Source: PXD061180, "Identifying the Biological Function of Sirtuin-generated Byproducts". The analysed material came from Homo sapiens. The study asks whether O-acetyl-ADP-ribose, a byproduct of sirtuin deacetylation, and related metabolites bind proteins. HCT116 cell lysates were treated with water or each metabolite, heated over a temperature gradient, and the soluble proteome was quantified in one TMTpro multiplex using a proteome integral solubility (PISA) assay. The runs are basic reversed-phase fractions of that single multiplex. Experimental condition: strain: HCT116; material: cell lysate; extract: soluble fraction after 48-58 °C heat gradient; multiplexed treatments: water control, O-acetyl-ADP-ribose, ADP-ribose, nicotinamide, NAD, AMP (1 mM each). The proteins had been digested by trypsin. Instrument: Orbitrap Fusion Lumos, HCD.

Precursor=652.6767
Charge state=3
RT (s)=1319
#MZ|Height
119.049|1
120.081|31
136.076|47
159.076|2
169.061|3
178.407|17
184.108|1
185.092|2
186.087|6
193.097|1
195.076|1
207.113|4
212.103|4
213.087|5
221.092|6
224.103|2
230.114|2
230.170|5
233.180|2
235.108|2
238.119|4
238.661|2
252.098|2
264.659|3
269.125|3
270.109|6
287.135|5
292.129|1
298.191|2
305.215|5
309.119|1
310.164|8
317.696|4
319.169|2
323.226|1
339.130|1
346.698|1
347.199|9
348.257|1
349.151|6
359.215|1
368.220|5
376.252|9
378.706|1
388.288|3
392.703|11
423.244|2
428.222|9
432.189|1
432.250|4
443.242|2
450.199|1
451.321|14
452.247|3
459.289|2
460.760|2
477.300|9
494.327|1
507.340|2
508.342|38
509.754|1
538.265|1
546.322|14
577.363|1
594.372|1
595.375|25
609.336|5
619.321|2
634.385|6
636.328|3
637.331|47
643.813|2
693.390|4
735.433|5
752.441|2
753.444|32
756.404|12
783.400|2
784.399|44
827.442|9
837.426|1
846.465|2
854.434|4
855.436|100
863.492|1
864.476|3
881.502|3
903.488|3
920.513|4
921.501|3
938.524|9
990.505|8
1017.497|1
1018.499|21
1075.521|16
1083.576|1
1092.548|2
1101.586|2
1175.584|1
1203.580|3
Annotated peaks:
y1 +K(+304.21)	451.321
y2 +G	508.342
y3 +S	595.375
y3++	298.191
y5 +TG	753.444
y6 +Q	881.502
y7 +G	938.524
y8 +Y	1101.586
b1 +(+304.21)-A	376.252
b2 +T	477.300
b3 +C(+57.02)	637.331
b4 +F	784.399
b5 +A	855.436
b6 +Y	1018.499
b7 +G	1075.521
b8 +Q	1203.580
y3-H2O	577.363
y4-H2O	634.385
y4-H2O++	317.696
y5-H2O	735.433
y5-H2O++	368.220
y6-H2O	863.492
y6-NH3	864.476
y6-H2O++	432.250
y7-H2O	920.513
y7-NH3	921.501
y7-H2O++	460.760
y8-H2O	1083.576
b2-H2O	459.289
b3-H2O	619.321
b5-H2O	837.426
a1	348.257
a3	609.336
a4	756.404
a5	827.442
a6	990.505
a8	1175.584
internal TG	159.076
internal GQ	186.087
internal YG-CO	193.097
internal AY-CO	207.113
internal QT-H2O	212.103
internal YG	221.092
internal QT	230.114
internal AY	235.108
internal GQT-H2O	269.125
internal GQT	287.135
internal AYG	292.129
internal YGQ	349.151
internal YGQT	450.199
immonium F	120.081
immonium Y	136.076
whole tag	305.215
Sequence: (+304.21)-ATC(+57.02)FAYGQTGSGK(+304.21) (confidence 0.99)
Formula: C73[13C]14H136N18[15N]4O26S
Cleavages seen: 11 of 12
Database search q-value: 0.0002
Observed mass: 1955.008 Da